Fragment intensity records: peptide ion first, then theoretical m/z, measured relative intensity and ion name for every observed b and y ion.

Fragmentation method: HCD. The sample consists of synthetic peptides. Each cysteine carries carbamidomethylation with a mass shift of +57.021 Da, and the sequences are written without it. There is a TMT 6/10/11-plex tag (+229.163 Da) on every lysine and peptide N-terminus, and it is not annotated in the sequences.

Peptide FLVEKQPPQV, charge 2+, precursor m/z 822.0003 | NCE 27
343.1976 7 y3
377.2386 11 b1
440.2504 100 y4
490.3227 10 b2
538.3494 5 b5++
568.3090 3 y5
589.3911 9 b3
602.3787 51 b6++
650.9051 22 b7++
718.4337 8 b4
763.4608 30 b9++
925.5668 4 y6
1054.6094 4 y7
1075.6915 5 b5
1153.6779 3 y8
1203.7501 25 b6
1266.7620 2 y9

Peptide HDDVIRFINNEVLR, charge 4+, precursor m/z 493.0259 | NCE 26
175.1190 17 y1
184.1182 9 b1++
194.1394 4 y3++
241.6317 15 b2++
288.2030 65 y2
299.1451 57 b3++
315.6821 4 y5++
322.5171 6 b6+++
348.6794 11 b4++
367.2291 15 b1
371.5399 7 b7+++
387.2714 91 y3
409.2345 4 b8+++
447.2488 20 b9+++
482.2561 6 b2
483.2719 9 b6++
485.2632 19 b10+++
516.3140 30 y4
528.2773 7 b11+++
556.8062 20 b7++
580.8304 9 y9++
597.2830 24 b3
613.3481 44 b8++
630.3569 24 y5
637.3724 54 y10++
670.3696 98 b9++
686.9066 28 y11++
696.3514 9 b4
727.3911 100 b10++
744.4201 22 y12++
791.9124 30 b11++
801.9335 7 y13++

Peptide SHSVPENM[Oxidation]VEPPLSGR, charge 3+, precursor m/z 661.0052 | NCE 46
175.1190 17 y1
227.6342 12 b2++
232.1404 7 y2
265.1583 4 y5++
271.1502 14 b3++
313.6847 3 y6++
317.2022 30 b1
319.1725 11 y3
320.6844 5 b4++
369.2108 1 b5++
432.2565 8 y4
433.7321 3 b6++
454.2611 50 b2
490.7536 3 b7++
529.3093 30 y5
541.2932 98 b3
626.3621 100 y6
640.3616 50 b4
755.4046 8 y7
854.4730 7 y8
866.4570 4 b6
980.4999 3 b7

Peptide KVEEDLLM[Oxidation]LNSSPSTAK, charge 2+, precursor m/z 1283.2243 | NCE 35
376.2757 57 y1
447.3128 28 y2
548.3605 19 y3
587.4281 49 b1
686.4965 21 b2
716.9097 5 b8++
732.4453 100 y5
773.4518 3 b9++
815.5391 24 b3
819.4774 36 y6
830.4732 4 b10++
906.5094 26 y7
944.5817 22 b4
1020.5523 25 y8
1059.6086 88 b5
1133.6364 20 y9
1172.6927 29 b6
1280.6718 4 y10
1285.7767 40 b7
1432.8121 7 b8
1506.8398 6 y12

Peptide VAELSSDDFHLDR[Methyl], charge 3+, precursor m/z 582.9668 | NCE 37
189.1346 79 y1
277.6559 51 y4++
304.1616 21 y2
329.2386 18 b1
351.1901 17 y5++
400.2757 21 b2
408.7036 7 y6++
417.2456 54 y3
509.7331 4 y8++
529.3184 100 b3
554.3045 41 y4
642.4024 36 b4
701.3729 18 y5
729.4344 16 b5
816.3999 13 y6
1018.4589 10 y8
1046.5204 30 b8
1105.4908 6 y9
1193.5887 7 b9

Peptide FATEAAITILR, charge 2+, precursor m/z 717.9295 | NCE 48
175.1190 100 y1
288.2030 14 y2
377.2386 50 b1
401.2871 9 y3
448.2757 28 b2
502.3347 8 y4
549.3234 21 b3
615.4188 4 y5
678.3660 71 b4
686.4559 3 y6
749.4031 71 b5
757.4930 16 y7
820.4402 62 b6
886.5356 5 y8
933.5243 10 b7
987.5833 4 y9
1034.5720 2 b8
1058.6205 6 y10

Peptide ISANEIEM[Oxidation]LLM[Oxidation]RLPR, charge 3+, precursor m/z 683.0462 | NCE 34
175.1190 36 y1
271.1821 11 y4++
272.1717 46 y2
343.2543 46 b1
385.2558 25 y3
430.2863 11 b2
457.7838 7 y7++
501.3234 11 b3
531.3016 18 y8++
615.3663 36 b4
652.3649 14 y10++
744.4089 100 b5
852.9422 7 y14++
857.4930 36 b6
937.0099 7 b14++
986.5356 21 b7

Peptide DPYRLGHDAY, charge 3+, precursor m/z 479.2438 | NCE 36
182.0812 28 y1
253.1183 4 y2
345.1971 100 b1
381.2108 14 b4++
437.7528 4 b5++
442.2499 7 b2
466.2636 92 b6++
534.7930 56 b7++
546.2671 2 y9++
592.3065 76 b8++
605.3132 5 b3
627.8251 5 b9++
831.4108 1 y7
931.5199 5 b6
994.4741 2 y8

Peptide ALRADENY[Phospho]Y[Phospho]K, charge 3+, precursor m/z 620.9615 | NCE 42
285.6999 21 b3++
301.2073 17 b1
321.2184 4 b4++
376.2757 50 y1
378.7319 100 b5++
414.2914 14 b2
431.6712 3 y3++
443.2532 11 b6++
500.2747 16 b7++
570.3925 4 b3
619.3054 19 y2
621.7895 13 b8++
743.3043 4 b9++
756.4565 10 b5
862.3351 5 y3

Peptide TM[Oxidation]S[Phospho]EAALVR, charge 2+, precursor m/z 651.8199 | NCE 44
175.1190 100 y1
274.1874 11 y2
331.2179 23 b1
387.2714 11 y3
458.3085 10 y4
478.2533 2 b2
529.3456 32 y5
658.3882 14 y6
845.3314 1 b5
916.3685 2 b6

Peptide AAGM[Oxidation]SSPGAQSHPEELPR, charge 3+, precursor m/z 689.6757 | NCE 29
175.1190 7 y1
272.1717 8 y2
301.2073 3 b1
370.7005 5 y6++
372.2444 2 b2
385.2558 8 y3
429.2659 5 b3
439.2299 12 y7++
482.7460 5 y8++
514.2984 7 y4
546.7753 5 y9++
576.3013 8 b4
643.3409 3 y5
659.3309 38 y12++
663.3333 8 b5
664.3168 15 b12++
702.8469 5 y13++
740.3937 100 y6
746.3630 3 y14++
750.3654 35 b6
841.8857 12 b15++
877.4526 18 y7
898.4277 7 b16++
904.4396 5 b8
964.4847 23 y8
975.4767 10 b9
1092.5432 8 y9
1103.5353 8 b10
1163.5803 3 y10
1190.5673 12 b11
1220.6018 7 y11
1317.6545 13 y12